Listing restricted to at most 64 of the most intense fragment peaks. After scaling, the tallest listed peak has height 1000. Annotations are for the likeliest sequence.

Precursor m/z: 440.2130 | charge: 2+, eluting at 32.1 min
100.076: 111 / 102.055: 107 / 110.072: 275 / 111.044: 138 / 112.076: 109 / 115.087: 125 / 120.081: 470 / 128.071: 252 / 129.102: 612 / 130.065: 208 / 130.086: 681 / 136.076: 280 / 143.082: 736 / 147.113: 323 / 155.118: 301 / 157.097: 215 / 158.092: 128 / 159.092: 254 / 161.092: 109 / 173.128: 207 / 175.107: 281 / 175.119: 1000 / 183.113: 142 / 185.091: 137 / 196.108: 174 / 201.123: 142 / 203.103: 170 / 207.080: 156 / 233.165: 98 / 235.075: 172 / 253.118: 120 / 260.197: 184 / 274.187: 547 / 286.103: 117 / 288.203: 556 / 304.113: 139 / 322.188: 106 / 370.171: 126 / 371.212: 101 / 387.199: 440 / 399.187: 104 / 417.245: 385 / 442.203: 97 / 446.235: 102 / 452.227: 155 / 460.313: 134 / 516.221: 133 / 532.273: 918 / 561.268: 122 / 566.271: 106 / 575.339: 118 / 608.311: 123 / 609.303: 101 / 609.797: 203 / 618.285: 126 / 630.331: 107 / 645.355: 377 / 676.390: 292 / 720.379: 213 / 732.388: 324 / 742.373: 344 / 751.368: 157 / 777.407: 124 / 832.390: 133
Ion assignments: 175.119 y1+ +R | 288.203 y2+ +I | 417.245 y3+ +E | 532.273 y4+ +D | 645.355 y5+ +I | 732.388 y6+ +S | 235.075 b2+ +M(+15.99)S | 158.092 y1-NH3+ | 399.187 b4-CH4SO+ | 207.080 a2+ | 102.055 imm(E)
Proposed peptide: M(+15.99)SIDEIR
Conf.: 90%
Modified residues: oxidation on M1
Matched intensity: 27%
Bond coverage: 6 of 6
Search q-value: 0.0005
Order taken from the database: none

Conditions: Taxonomy: Drosophila melanogaster. Protein cleavage by trypsin. The fragmentation method was HCD, and the measurements were made on Q Exactive.